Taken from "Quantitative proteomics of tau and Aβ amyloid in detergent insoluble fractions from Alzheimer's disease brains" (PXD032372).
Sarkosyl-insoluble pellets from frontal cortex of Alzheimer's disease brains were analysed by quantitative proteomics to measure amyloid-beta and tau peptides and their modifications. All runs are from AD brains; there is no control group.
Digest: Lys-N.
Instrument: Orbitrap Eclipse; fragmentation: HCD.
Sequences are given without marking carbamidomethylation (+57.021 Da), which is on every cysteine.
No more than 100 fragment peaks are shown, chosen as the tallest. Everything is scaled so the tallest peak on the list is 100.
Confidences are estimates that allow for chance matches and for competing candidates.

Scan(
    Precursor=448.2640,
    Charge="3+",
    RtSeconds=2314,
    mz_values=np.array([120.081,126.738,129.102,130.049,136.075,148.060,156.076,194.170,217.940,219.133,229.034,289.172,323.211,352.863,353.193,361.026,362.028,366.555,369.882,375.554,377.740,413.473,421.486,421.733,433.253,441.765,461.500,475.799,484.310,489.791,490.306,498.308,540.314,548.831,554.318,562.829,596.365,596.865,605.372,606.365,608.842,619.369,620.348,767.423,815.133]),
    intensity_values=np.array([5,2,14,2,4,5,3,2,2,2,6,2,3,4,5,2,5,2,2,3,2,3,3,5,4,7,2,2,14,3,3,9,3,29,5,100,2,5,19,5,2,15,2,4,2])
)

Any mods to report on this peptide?
No modifications to list.

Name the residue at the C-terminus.
S (serine).

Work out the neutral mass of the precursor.
1341.770 Da, i.e. (m/z − 1.00728) × 3.

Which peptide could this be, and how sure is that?
KERARLQLELS
Conf.: almost certain, 99%

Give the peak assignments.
{"219.133": "y2", "377.740": "b6^2+", "433.253": "b7-NH3^2+", "441.765": "b7^2+", "489.791": "b8-NH3^2+", "498.308": "b8^2+", "554.318": "b9-NH3^2+", "562.829": "b9^2+", "619.369": "b10^2+"}

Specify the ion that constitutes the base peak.
For m/z 562.829, the assignment is b9^2+: the first 9 residues (KERARLQLE), charge 2+.

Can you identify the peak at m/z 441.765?
The identity of the m/z 441.765 peak is b7^2+: the first 7 residues (KERARLQ), charge 2+.

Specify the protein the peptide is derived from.
Prelamin-A/C (LMNA, P02545), residues 97 to 107.

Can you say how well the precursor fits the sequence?
The m/z should be 448.2649 in theory, so the error is -2.0 ppm.